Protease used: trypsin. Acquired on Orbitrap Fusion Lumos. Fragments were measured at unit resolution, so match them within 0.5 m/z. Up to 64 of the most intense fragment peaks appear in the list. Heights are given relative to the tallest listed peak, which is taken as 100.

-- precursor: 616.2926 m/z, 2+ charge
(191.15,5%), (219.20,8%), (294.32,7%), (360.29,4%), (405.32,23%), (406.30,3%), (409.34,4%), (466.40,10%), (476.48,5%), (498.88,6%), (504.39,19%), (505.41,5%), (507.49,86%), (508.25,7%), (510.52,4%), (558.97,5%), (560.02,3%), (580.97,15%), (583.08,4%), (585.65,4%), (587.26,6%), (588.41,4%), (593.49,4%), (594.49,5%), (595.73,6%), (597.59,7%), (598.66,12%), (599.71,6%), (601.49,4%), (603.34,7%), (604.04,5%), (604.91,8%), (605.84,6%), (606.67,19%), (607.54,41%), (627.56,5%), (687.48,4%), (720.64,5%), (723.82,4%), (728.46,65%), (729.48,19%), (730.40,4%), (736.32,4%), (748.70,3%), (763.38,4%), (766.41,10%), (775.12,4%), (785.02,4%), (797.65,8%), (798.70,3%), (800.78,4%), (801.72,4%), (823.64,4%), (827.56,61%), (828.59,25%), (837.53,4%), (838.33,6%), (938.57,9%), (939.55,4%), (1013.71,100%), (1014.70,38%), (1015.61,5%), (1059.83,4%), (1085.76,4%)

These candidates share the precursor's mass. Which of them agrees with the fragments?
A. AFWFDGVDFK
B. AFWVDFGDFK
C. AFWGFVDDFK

Answer B: AFWVDFGDFK.

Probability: 99%
Explained peaks: 191.15 (a_2), 219.20 (b_2), 294.32 (y_2), 405.32 (b_3), 406.30 (b_3 isotope), 409.34 (y_3), 466.40 (y_4), 476.48 (a_4), 504.39 (b_4), 505.41 (b_4 isotope), 507.49 (y_8++), 580.97 (y_9++), 601.49 (b_5-H2O), 607.54 (prec-H2O++), 728.46 (y_6), 729.48 (y_6 isotope), 766.41 (b_6), 823.64 (b_7), 827.56 (y_7), 828.59 (y_7 isotope), 938.57 (b_8), 939.55 (b_8 isotope), 1013.71 (y_8), 1014.70 (y_8 isotope)